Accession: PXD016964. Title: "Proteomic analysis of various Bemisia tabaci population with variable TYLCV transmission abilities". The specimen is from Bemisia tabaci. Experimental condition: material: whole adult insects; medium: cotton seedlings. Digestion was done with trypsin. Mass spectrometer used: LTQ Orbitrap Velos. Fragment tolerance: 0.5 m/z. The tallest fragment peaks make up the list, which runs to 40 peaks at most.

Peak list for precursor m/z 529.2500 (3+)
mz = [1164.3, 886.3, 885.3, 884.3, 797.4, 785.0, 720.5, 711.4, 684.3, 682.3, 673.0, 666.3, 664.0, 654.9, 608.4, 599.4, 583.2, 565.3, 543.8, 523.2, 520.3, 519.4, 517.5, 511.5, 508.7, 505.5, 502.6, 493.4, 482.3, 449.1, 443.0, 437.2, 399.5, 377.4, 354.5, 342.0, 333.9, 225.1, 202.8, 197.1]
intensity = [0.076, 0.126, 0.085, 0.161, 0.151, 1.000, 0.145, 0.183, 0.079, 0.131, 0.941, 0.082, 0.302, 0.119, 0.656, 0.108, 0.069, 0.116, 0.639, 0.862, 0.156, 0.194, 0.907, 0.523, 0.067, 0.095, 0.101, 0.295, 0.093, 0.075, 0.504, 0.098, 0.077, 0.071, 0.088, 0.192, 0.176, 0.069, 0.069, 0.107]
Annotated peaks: 202.8: y3^2 +KEK, 519.4: y4 +D, 682.3: y5 +Y, 797.4: y6 +D, 399.5: y6^2, 884.3: y7 +S, 443.0: y7^2, 493.4: y8^2 +T, 543.8: y9^2 +T, 608.4: y10^2 +E, 673.0: y11^2 +E, 449.1: y11^3, 599.4: y10-18^2, 664.0: y11-18^2, 225.1: b2-17, 482.3: b4-18, 684.3: b6-18, 886.3: b8-18, 711.4: b12-18^2, 720.5: b12^2 or y12-18^2, 523.2: prec-18^3, 885.3: y7+i
Sequence: QIEETTSDYDKEK (45%) or QLEETTSDYDKEK (45%)
I/L variants: identical fragment masses.
Observed mass: 1584.728 Da